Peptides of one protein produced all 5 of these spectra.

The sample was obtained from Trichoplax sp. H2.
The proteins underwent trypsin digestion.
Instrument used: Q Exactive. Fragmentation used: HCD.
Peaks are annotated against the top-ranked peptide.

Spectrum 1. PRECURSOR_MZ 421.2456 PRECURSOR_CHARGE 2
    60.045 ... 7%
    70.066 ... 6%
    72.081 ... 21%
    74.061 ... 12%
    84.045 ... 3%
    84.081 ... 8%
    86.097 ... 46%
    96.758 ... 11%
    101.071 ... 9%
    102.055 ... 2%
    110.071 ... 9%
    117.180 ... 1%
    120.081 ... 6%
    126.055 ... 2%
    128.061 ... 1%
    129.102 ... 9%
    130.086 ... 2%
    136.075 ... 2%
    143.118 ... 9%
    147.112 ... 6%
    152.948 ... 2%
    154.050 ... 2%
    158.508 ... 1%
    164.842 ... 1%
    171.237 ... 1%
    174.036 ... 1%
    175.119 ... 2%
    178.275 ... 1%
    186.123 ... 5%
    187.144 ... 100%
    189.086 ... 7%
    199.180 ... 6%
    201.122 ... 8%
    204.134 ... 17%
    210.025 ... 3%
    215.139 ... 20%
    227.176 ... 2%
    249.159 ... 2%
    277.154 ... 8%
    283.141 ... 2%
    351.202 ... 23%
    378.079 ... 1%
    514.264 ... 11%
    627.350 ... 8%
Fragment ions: 74.061 a1, 84.081 imm K-NH3, 86.097 imm L/I, 120.081 imm F, 129.102 y1-H2O, 130.086 y1-NH3, 136.075 imm Y, 147.112 y1, 186.123 y2-H2O, 187.144 a2, 199.180 int(LI-CO), 204.134 y2, 215.139 b2, 227.176 int(LI), 249.159 int(IY-CO), 277.154 int(IY), 351.202 y3, 514.264 y4, 627.350 y5
Candidate: TLIYFGK
Assignment confidence: 0.99

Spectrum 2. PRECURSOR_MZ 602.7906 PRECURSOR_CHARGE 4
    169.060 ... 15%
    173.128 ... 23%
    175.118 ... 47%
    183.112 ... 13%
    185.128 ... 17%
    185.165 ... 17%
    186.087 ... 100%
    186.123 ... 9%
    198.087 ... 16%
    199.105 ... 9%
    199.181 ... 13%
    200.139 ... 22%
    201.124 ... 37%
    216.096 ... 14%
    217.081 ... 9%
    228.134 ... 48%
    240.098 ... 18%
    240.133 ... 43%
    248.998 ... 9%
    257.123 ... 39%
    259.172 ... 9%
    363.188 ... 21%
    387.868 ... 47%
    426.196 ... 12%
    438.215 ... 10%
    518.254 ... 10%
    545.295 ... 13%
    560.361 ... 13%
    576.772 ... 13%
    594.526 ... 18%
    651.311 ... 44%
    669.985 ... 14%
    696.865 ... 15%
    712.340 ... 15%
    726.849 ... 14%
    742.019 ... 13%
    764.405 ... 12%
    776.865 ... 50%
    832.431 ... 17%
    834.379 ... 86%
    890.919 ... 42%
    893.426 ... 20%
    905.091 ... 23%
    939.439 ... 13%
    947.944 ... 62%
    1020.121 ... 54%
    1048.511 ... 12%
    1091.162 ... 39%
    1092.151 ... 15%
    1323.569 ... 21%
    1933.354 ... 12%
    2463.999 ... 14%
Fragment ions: 169.060 b2-NH3, 173.128 int(SL-CO), 183.112 int(SL-H2O), 186.087 b2, 198.087 int(AGS-H2O), 200.139 int(LN-CO), 201.124 int(SL), 216.096 int(AGS), 217.081 int(DT), 228.134 int(LN), 240.098 b3-NH3, 257.123 b3, 363.188 y3, 438.215 y7-H2O²⁺, 518.254 y12³⁺, 651.311 y5, 669.985 y16³⁺, 764.405 y6, 776.865 y12²⁺, 834.379 y13²⁺, 890.919 y14²⁺, 893.426 y7, 939.439 b10-H2O, 947.944 y15²⁺, 1323.569 y10
Candidate: NAAGSLNIDTKDWEELC[Carbamidomethyl]KSEK
Assignment confidence: 0.99

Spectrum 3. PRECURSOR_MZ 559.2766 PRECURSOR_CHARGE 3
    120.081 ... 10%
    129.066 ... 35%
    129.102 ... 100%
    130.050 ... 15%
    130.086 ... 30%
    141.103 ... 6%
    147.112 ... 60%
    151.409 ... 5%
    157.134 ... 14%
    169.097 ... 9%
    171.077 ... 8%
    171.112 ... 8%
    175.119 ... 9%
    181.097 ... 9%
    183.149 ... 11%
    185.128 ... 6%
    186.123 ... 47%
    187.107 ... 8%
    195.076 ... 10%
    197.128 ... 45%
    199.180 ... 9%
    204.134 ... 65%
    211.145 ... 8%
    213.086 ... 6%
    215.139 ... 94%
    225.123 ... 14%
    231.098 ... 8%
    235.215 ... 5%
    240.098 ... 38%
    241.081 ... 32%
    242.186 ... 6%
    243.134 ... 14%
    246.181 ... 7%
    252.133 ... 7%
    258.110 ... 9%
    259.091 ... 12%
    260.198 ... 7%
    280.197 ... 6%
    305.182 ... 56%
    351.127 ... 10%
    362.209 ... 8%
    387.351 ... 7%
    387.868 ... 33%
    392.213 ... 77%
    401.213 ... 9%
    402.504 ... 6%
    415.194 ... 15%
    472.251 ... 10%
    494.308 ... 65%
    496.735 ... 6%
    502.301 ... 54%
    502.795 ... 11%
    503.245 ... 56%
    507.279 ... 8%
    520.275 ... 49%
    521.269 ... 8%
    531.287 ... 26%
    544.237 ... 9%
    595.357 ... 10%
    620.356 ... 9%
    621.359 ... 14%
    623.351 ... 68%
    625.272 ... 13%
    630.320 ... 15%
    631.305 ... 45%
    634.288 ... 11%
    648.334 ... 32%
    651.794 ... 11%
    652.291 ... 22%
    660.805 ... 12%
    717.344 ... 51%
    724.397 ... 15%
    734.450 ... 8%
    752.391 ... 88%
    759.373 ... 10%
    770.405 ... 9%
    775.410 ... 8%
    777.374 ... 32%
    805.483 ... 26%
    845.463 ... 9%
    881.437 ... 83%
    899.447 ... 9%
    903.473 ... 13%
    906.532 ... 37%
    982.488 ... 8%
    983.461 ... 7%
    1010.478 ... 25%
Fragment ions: 129.102 y1-H2O, 130.086 y1-NH3, 147.112 y1, 186.123 y2-H2O, 187.107 y2-NH3, 204.134 y2, 215.139 a2, 225.123 b2-H2O, 231.098 int(EE-CO), 240.098 int(EQ-H2O), 241.081 int(EE-H2O), 243.134 b2, 258.110 int(EQ), 259.091 int(EE), 305.182 y3, 392.213 y4, 415.194 int(REE), 494.308 b4-H2O, 503.245 y5-NH3, 520.275 y5, 544.237 int(REEE), 623.351 b5-H2O, 630.320 y6-H2O, 631.305 y6-NH3, 634.288 b10-NH3²⁺, 648.334 y6, 651.794 y11-H2O²⁺, 652.291 y11-NH3²⁺, 660.805 y11²⁺, 717.344 y12²⁺, 752.391 b6-H2O, 770.405 b6, 777.374 y7, 881.437 b7-H2O, 899.447 b7, 1010.478 b8-H2O
Candidate: ELLREEEEQQSTGK
Assignment confidence: 0.99

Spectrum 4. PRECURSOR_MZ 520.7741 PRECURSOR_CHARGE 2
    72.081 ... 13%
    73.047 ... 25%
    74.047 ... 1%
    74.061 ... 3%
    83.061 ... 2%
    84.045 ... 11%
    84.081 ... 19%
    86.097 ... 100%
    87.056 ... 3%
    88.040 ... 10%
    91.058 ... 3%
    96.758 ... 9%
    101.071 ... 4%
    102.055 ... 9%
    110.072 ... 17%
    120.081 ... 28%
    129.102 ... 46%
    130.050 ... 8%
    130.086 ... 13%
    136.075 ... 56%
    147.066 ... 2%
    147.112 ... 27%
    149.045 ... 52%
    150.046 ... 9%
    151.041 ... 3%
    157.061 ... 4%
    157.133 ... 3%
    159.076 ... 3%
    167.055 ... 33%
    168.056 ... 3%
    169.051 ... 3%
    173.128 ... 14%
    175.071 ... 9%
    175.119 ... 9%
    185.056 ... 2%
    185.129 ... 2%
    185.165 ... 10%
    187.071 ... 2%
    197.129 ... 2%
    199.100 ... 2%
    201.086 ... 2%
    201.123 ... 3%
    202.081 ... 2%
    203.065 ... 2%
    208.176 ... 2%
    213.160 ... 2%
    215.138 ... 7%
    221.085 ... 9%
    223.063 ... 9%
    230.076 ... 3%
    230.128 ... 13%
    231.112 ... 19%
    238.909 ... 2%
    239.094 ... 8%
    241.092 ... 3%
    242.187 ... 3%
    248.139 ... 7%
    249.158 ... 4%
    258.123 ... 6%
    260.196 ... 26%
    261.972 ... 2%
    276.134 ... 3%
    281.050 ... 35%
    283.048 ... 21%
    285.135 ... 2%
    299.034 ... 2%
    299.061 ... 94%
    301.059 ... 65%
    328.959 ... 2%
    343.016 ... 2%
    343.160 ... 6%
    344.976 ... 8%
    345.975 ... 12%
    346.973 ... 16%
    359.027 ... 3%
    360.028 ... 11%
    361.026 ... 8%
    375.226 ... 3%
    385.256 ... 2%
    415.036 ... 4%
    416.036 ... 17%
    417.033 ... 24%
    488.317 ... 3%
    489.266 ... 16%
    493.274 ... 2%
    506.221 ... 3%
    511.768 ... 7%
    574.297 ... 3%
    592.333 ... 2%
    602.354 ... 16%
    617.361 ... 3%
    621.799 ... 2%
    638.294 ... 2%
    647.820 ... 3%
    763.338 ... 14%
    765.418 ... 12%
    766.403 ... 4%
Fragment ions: 84.045 imm Q-NH3, 84.081 imm K-NH3, 86.097 imm L/I, 87.056 imm N, 88.040 imm D, 101.071 a1, 120.081 imm F, 129.102 y1-H2O, 130.086 y1-NH3, 136.075 imm Y, 147.112 y1, 242.187 y2-H2O, 248.139 a2, 258.123 b2-H2O, 260.196 y2, 276.134 b2, 343.160 int(IND), 375.226 y3, 489.266 y4, 506.221 int(YIND), 511.768 precursor-H2O²⁺, 602.354 y5, 763.338 b6-H2O, 765.418 y6
Candidate: QFYINDIK
Assignment confidence: 0.99

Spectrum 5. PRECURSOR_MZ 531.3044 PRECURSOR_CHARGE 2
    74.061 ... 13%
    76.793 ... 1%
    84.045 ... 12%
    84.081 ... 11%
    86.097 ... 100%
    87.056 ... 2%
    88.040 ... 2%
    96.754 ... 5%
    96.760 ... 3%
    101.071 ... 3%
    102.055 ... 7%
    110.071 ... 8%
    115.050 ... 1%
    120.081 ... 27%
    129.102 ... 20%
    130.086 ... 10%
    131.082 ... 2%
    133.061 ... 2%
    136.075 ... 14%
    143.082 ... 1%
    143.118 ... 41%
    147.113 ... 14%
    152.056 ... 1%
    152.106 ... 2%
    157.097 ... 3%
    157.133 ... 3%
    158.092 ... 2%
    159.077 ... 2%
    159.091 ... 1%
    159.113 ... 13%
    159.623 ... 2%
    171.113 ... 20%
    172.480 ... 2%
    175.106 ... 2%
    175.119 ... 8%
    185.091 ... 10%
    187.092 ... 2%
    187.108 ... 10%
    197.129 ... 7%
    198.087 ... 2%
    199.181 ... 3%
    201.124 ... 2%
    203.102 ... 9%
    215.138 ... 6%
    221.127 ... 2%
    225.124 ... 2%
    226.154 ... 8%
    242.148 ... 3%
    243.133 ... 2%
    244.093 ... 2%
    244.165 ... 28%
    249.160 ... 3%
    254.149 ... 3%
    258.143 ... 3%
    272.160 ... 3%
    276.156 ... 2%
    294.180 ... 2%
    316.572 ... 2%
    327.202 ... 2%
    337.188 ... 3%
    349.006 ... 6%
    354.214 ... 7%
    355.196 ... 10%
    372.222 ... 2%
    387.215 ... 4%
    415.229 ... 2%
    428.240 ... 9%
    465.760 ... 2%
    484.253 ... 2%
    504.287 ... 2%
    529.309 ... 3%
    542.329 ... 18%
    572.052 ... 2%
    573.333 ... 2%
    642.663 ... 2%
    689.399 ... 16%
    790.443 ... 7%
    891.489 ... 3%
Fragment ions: 74.061 imm T, 84.045 imm Q-NH3, 84.081 imm K-NH3, 86.097 imm L/I, 101.071 imm Q, 120.081 imm F, 129.102 y1-H2O, 130.086 y1-NH3, 143.118 a2, 147.113 y1, 171.113 b2, 175.106 int(TT-CO), 185.091 int(TT-H2O), 197.129 int(LT-H2O), 203.102 int(TT), 215.138 int(LT), 226.154 y2-H2O, 242.148 int(IQ), 244.165 y2, 254.149 b3-H2O, 272.160 b3, 354.214 y3-H2O, 355.196 b4-H2O, 372.222 y3, 387.215 y7-NH3²⁺, 542.329 y5, 689.399 y6, 790.443 y7, 891.489 y8
Candidate: GLTTFGIQPK
Assignment confidence: 0.99

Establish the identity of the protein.
long-chain-fatty-acid--CoA ligase (TRIADDRAFT_36885, B3RIX4, Trichoplax adhaerens).

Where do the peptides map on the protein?
ELLREEEEQQSTGK (98-111), GLTTFGIQPK (139-148), TLIYFGK (221-227), NAAGSLNIDTKDWEELCKSEK (623-643), QFYINDIK (697-704).

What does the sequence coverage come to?
60 of its 708 residues (8%).